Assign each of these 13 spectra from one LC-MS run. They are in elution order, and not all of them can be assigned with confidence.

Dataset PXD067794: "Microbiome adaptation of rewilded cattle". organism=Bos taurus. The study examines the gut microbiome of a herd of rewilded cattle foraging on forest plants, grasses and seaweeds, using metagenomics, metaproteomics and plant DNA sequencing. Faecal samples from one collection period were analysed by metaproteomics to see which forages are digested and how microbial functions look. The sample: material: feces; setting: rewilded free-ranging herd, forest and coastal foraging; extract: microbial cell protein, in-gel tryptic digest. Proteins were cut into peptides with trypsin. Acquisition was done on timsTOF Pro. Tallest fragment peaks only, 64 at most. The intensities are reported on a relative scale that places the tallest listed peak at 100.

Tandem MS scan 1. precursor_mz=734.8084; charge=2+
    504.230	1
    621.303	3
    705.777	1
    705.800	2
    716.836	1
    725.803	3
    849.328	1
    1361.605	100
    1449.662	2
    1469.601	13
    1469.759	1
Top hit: not identified

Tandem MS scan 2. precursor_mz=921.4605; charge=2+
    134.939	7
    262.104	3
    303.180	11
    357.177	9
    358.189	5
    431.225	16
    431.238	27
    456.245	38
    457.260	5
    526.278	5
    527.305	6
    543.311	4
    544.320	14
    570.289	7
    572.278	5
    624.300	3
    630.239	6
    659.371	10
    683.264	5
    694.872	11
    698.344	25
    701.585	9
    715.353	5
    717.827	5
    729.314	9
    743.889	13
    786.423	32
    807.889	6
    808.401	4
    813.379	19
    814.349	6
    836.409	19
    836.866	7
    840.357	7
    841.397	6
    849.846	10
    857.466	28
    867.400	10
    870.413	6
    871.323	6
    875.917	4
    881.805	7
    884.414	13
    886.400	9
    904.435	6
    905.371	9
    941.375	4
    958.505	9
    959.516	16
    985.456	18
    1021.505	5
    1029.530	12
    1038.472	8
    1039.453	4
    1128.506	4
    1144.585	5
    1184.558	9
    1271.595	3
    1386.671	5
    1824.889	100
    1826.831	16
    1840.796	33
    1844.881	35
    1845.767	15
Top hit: unknown

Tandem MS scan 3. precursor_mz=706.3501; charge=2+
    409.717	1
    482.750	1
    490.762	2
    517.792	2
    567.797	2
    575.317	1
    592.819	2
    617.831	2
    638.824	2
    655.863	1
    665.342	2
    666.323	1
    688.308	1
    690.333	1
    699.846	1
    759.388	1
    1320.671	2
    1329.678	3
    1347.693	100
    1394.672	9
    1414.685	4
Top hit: NNIFM(ox)SNRFPR
Confidence: toss-up
Peak annotations: [(759.39, "y6-NH3")]

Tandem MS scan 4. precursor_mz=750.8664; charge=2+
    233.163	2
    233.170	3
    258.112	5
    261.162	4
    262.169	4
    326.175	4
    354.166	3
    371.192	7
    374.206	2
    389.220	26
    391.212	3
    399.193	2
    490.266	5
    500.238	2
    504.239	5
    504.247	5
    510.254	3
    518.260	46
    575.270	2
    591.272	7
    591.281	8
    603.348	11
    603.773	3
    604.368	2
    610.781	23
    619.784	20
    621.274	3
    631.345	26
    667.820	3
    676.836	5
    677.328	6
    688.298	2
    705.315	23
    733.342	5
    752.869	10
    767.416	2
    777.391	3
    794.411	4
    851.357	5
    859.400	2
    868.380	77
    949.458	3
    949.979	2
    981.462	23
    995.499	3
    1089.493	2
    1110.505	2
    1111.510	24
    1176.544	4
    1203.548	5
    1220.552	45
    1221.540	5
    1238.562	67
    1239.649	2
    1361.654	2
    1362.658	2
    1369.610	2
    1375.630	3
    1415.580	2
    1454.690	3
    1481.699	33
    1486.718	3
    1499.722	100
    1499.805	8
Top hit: unidentified

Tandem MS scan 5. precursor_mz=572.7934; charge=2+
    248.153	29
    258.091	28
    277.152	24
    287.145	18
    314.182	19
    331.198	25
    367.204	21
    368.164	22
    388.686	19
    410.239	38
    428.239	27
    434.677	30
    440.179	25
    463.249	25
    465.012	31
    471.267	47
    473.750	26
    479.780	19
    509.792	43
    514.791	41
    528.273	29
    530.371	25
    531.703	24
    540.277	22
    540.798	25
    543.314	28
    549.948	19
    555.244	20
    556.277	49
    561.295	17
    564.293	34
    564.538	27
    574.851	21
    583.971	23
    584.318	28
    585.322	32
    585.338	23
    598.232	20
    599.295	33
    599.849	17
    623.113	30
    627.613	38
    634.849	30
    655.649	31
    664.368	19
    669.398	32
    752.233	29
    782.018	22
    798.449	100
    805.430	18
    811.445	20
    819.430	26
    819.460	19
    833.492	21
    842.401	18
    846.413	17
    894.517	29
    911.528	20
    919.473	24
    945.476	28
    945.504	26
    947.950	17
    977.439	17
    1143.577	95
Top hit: none found

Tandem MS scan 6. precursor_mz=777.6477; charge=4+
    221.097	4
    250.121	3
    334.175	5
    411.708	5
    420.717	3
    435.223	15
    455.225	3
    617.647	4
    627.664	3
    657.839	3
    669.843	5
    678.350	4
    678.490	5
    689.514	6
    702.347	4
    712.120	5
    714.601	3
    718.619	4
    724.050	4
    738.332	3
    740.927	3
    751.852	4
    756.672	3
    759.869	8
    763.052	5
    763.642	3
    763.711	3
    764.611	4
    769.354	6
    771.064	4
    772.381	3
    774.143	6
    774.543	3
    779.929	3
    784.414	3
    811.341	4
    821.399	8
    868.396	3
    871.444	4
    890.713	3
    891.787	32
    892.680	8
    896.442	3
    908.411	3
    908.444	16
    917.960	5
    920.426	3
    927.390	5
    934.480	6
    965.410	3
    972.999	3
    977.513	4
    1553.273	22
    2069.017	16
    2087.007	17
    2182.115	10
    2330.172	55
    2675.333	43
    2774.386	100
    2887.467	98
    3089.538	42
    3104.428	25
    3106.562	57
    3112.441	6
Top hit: GYLTPNYEVKGHRDVQQTLSPGDELYK
Confidence: very likely
Chemical formula: C138H211N37O45 | Protein match: Peptidoglycan recognition protein 1 (PGLYRP1, Q8SPP7) | Organism: Bos taurus | Order taken from the database: G1-Y2, P5-E8, V9-T18, P21-K27
Peak annotations: [(334.18, "b3"), (435.22, "b4"), (724.05, "y19(3+)"), (763.05, "b20(3+)"), (821.40, "y7"), (891.79, "y23(3+)"), (908.44, "y8"), (920.43, "b8-H2O"), (934.48, "y16-H2O(2+)"), (2069.02, "b18-H2O"), (2087.01, "b18"), (2182.12, "b19-H2O"), (2774.39, "y24"), (2887.47, "y25")]

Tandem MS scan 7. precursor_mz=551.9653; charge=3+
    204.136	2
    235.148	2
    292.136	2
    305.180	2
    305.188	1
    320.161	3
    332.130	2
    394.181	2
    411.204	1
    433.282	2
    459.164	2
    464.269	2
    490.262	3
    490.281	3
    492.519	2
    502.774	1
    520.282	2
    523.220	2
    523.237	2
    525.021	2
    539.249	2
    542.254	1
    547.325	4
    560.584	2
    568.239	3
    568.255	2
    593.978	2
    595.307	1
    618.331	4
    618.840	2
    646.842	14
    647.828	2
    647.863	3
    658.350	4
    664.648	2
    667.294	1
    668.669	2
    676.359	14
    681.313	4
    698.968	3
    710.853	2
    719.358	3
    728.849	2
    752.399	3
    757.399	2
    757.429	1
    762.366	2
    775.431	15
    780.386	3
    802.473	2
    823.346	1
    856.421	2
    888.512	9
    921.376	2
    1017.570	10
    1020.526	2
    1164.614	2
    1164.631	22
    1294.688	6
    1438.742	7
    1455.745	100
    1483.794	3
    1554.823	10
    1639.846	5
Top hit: unidentified

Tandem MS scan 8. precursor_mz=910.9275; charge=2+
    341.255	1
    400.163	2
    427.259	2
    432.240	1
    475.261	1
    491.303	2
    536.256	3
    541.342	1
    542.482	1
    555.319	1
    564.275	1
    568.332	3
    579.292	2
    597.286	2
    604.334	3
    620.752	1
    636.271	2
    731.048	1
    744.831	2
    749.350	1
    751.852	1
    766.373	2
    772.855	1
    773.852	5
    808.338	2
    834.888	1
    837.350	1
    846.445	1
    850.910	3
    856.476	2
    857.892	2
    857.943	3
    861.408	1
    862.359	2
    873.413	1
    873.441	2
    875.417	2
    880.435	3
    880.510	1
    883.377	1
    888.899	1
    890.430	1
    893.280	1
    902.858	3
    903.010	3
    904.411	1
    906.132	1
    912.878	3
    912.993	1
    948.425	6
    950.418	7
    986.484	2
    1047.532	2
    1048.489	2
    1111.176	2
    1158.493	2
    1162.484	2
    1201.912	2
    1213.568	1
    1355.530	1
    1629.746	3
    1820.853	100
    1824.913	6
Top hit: unknown

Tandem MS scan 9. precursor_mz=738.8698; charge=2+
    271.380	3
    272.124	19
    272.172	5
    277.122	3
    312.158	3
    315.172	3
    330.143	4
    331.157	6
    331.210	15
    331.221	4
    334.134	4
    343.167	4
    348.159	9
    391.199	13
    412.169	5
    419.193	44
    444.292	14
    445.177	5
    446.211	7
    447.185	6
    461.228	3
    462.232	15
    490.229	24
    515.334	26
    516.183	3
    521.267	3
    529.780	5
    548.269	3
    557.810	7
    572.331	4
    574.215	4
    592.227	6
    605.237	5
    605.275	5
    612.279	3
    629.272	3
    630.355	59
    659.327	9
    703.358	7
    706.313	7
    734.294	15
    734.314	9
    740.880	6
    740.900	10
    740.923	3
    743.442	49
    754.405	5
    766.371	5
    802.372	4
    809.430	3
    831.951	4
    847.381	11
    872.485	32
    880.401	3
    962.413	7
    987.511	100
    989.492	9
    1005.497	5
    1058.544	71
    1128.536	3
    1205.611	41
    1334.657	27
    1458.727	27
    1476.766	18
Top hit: no reliable match

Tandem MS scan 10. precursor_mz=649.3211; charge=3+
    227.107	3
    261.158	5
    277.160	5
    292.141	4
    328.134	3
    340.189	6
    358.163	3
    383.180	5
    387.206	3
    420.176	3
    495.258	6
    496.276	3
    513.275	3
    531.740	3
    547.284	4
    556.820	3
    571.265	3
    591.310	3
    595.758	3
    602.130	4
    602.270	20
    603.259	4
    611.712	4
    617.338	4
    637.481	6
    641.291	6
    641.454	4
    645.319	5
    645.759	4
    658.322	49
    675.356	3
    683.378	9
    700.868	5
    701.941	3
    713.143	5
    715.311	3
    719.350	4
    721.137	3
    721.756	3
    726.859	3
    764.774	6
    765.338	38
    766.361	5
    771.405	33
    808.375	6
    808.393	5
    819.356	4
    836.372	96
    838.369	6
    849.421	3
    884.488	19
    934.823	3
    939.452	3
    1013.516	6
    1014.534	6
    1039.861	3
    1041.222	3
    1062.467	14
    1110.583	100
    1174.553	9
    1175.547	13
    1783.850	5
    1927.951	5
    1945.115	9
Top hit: no confident match

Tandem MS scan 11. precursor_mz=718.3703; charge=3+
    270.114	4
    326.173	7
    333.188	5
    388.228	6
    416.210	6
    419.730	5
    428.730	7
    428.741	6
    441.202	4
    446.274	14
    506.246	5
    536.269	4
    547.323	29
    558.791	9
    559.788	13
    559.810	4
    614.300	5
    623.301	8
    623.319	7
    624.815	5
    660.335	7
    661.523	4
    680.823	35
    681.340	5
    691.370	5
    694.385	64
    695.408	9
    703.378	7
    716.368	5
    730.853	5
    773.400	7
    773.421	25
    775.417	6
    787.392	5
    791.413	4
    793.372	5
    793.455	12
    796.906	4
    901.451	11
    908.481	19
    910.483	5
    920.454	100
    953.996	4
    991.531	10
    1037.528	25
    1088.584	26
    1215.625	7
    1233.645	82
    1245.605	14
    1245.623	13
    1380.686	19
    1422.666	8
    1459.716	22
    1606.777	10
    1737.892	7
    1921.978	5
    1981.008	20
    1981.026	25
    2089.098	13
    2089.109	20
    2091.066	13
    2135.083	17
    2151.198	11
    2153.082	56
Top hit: not identified

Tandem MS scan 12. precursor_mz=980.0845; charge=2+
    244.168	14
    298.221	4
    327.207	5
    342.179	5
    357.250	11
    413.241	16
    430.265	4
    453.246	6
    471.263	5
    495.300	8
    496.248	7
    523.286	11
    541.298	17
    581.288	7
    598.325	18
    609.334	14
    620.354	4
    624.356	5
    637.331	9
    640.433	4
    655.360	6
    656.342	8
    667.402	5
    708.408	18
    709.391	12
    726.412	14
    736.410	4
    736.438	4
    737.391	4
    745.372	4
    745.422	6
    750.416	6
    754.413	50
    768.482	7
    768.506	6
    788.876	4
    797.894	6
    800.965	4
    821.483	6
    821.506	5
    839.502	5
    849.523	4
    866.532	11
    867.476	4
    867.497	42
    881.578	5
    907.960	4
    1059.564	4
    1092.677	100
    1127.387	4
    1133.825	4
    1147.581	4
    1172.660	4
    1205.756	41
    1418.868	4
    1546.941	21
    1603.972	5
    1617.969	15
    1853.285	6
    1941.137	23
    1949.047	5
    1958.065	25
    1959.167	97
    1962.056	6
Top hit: unknown

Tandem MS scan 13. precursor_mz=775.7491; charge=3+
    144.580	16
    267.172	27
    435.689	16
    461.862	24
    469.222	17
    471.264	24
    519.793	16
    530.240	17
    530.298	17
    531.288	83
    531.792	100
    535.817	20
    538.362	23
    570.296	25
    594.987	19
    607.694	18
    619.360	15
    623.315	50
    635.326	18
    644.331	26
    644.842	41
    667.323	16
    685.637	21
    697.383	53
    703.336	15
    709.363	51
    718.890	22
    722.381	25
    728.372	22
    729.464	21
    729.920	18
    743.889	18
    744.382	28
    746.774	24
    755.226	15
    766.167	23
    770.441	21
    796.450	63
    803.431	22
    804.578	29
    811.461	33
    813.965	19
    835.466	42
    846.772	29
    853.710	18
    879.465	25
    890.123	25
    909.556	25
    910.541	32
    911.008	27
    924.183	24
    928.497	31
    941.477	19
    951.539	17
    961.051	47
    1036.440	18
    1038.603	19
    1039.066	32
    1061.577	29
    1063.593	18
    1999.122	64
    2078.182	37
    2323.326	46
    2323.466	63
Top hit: INIDLQVLEPEPELVYGDLR
Confidence: very likely
Chemical formula: C105H169N25O34 | Protein match: Polymeric immunoglobulin receptor (PIGR, P81265) | Organism: Bos taurus | Order taken from the database: I1-Q6, P10-E11, P12-E13, Y16-R20
Peak annotations: [(531.29, "y9(2+)"), (531.79, "y9(2+) isotope"), (623.32, "y5"), (635.33, "y11-H2O(2+)"), (644.33, "y11(2+)"), (697.38, "b6"), (722.38, "y6"), (796.45, "b7"), (835.47, "y7"), (909.56, "b8"), (1038.60, "b9"), (1061.58, "y9")]